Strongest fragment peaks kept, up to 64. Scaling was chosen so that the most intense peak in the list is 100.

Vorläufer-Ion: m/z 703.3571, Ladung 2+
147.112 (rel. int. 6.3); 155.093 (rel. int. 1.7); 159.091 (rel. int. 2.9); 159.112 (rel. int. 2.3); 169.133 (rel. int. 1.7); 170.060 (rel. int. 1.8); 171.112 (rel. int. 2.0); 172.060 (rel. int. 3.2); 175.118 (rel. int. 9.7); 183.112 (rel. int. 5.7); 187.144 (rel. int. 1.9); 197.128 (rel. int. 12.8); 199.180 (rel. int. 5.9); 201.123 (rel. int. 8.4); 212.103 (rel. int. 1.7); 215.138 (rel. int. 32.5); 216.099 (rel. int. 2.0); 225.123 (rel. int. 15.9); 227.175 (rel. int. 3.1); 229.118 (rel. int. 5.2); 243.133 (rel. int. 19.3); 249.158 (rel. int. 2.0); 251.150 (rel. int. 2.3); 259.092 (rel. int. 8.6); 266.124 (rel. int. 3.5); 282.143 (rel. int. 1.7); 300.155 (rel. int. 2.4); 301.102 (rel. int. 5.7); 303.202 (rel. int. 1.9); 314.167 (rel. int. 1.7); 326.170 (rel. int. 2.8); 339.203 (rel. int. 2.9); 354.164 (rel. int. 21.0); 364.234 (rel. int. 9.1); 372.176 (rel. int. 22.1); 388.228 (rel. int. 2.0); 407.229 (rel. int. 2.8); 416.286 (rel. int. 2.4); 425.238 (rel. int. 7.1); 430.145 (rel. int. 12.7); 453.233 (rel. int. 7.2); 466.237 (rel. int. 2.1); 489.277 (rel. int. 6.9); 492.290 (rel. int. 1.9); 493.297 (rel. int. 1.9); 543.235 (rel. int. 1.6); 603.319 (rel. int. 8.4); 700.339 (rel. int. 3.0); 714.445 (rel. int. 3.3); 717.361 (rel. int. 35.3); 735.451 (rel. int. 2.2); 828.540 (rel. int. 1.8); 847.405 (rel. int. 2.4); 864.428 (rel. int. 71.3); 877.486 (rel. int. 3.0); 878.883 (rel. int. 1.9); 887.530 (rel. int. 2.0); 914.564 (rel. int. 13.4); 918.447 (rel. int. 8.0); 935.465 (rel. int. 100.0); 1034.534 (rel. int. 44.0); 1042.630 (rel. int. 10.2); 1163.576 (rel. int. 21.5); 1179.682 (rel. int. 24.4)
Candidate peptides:
- ELEVAFNNTNVR [confident]
Elemental formula: C60H96N18O21; Calculated mass: 1404.6997 Da; Precursor error: -0.1 ppm; Intensity explained: 71%; Backbone bonds with an ion: 9 of 11; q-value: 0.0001; From protein: Acetyl-CoA carboxylase 1 (ACACA, Q13085); Species: Homo sapiens; Precursor neutral mass: 1404.700 Da; Termini: one end was not made by the enzyme; Residues the ladder does not order: E1-L2, N10-V11
Fragment matches: int. VA (171.112), y1+ (175.118), int. EV-CO (201.123), a2+ (215.138), int. NT (216.099), b2-H2O+ (225.123), int. EV (229.118), b2+ (243.133), int. EVA-H2O (282.143), int. EVA (300.155), b3-H2O+ (354.164), b3+ (372.176), y3+ (388.228), b4-H2O+ (453.233), y4+ (489.277), y5+ (603.319), y6-NH3+ (700.339), y6+ (717.361), y7-NH3+ (847.405), y7+ (864.428), y8-NH3+ (918.447), y8+ (935.465), y9+ (1034.534), y10+ (1163.576)

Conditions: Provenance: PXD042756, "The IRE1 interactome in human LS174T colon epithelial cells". Sample organism: Homo sapiens. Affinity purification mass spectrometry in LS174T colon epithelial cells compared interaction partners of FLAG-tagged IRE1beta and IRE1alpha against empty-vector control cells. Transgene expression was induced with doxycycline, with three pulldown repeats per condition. The sample: strain: LS174T; material: colon epithelial cell line. The enzyme used for digestion was trypsin. Spectrometer: Q Exactive. Peaks come from MaxQuant's processed lists, in which most multiply charged fragments are given as 1+.